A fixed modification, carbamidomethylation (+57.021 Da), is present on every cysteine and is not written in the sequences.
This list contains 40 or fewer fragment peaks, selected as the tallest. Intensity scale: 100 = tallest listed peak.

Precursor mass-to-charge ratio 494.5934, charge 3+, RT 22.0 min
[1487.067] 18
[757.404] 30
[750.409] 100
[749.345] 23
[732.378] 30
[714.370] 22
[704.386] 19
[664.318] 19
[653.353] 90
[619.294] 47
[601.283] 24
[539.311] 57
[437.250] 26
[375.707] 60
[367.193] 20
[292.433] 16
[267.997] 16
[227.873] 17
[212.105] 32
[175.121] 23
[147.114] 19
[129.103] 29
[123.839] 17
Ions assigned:
y7	750.409
y6	653.353
y7++	375.707
y5	539.311
b6	619.294
int(PN)	212.105
b7	732.378
b6-H2O	601.283
y1	175.121
b7-H2O	714.370
y7-NH3++	367.193
a7	704.386
Ranked matches:
* KMQSSGIPNGGHIR [90%]
Elemental formula: C61H104N22O19S | Calculated monoisotopic mass: 1480.7569 Da | Error: +1.0 ppm | Measured neutral mass: 1480.758 Da | Peptide ends: one end was not made by the enzyme

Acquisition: The digesting enzyme was trypsin. MS2 spectra: HCD, acquired on Orbitrap Exploris 480.